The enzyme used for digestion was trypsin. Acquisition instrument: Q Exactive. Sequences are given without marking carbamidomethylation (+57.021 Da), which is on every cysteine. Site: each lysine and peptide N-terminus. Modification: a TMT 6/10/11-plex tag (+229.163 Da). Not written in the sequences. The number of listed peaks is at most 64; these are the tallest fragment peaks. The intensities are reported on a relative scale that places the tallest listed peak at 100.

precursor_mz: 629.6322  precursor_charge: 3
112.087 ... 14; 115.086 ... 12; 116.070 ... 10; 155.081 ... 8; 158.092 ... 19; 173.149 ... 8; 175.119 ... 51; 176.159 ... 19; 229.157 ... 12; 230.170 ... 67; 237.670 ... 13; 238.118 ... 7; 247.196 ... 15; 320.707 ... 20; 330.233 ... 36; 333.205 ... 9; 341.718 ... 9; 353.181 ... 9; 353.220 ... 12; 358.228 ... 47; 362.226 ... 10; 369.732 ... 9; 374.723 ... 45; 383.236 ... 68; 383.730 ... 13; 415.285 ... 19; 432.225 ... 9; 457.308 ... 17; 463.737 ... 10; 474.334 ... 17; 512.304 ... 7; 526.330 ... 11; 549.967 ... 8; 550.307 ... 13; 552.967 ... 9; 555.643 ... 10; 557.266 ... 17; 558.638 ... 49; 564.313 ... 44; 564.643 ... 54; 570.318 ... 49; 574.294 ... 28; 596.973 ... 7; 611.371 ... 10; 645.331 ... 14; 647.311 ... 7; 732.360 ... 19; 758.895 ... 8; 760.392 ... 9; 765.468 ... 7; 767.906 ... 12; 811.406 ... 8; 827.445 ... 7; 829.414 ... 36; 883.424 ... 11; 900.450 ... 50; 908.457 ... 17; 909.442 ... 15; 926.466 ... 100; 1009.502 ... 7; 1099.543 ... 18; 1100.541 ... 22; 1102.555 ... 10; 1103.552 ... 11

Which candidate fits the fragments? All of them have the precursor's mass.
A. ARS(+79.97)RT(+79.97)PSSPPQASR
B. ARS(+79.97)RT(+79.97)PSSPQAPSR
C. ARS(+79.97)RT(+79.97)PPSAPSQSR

Answer: C
Matched b and y ions stand at 6 for A, 6 for B and 9 for C.

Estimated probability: 99%
Matched peaks: 175.119 (y1) | 574.294 (y5) | 645.331 (y6) | 732.360 (y7) | 829.414 (y8) | 926.466 (y9) | 463.737 (y9^2+) | 457.308 (b2) | 229.157 (b2^2+) | 158.092 (y1-NH3) | 557.266 (y5-NH3) | 811.406 (y8-H2O) | 908.457 (y9-H2O) | 909.442 (y9-NH3) | 1009.502 (y10-H3PO4) | 526.330 (b3-H3PO4) | 341.718 (b4-H3PO4^2+) | 432.225 (b5-H3PO4^2+) | 596.973 (precursor-H3PO4^3+) | 353.181 (internal PPSA) | 112.087 (immonium R-NH3) | 230.170 (whole tag)